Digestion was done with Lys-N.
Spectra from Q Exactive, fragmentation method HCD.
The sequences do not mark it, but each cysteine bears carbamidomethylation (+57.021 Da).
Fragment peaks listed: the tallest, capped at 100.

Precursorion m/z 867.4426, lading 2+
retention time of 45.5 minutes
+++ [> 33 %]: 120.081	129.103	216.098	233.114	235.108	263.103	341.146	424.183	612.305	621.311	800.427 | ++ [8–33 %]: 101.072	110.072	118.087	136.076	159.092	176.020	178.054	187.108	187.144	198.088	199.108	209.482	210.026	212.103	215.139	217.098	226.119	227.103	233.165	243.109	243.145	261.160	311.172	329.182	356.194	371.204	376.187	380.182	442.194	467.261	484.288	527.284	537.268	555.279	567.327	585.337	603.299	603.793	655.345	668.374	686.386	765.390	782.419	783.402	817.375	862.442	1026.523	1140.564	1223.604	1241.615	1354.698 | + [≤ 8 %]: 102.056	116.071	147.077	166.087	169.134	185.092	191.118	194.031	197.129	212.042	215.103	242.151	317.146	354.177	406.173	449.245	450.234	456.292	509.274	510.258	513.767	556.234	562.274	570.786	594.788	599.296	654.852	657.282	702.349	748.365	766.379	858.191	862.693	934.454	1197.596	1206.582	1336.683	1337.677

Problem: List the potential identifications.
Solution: KNQLTTNPENTIFDV (confident, 99%)

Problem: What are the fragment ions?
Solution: 101.072 -> imm(Q) | 102.056 -> imm(E) | 118.087 -> y1 | 120.081 -> imm(F) | 187.144 -> int LT-CO | 197.129 -> int LT-H2O | 198.088 -> int TN-H2O | 199.108 -> int PE-CO | 212.103 -> int NP | 215.103 -> y2-H2O | 215.139 -> int LT | 216.098 -> int TN | 226.119 -> b2-NH3 | 227.103 -> int PE | 233.114 -> y2 | 233.165 -> int IF-CO | 235.108 -> int FD-CO | 242.151 -> int QL | 243.109 -> int NQ | 243.145 -> b2 | 261.160 -> int IF | 263.103 -> int FD | 311.172 -> int NTI-H2O | 317.146 -> int TTN | 329.182 -> int NTI | 341.146 -> int NPE | 354.177 -> b3-NH3 | 356.194 -> int NQL | 371.204 -> b3 | 376.187 -> int IFD | 380.182 -> y3 | 442.194 -> int TNPE | 449.245 -> b8++ | 456.292 -> a4 | 467.261 -> b4-NH3 | 484.288 -> b4 | 513.767 -> b9++ | 555.279 -> int PENTI | 562.274 -> b10-NH3++ | 567.327 -> b5-H2O | 570.786 -> b10++ | 585.337 -> b5 | 612.305 -> b11-H2O++ | 621.311 -> b11++ | 668.374 -> b6-H2O | 686.386 -> b6 | 702.349 -> int PENTIF | 782.419 -> b7-H2O | 783.402 -> b7-NH3 | 800.427 -> b7 | 934.454 -> y8 | 1026.523 -> b9 | 1140.564 -> b10 | 1223.604 -> b11-H2O | 1241.615 -> b11 | 1336.683 -> b12-H2O | 1337.677 -> b12-NH3 | 1354.698 -> b12

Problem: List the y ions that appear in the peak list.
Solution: y1, y2, y3 and y8.

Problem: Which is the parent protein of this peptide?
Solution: BiP (A0A1I8H5I1), residues 101 to 115; it is shared, with other genes numbering 2.

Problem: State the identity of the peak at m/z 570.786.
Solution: m/z 570.786, ion b10++, the first 10 residues (KNQLTTNPEN), charge 2+.

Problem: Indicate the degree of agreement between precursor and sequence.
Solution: The expected m/z is 867.4389, making the error +4.3 ppm.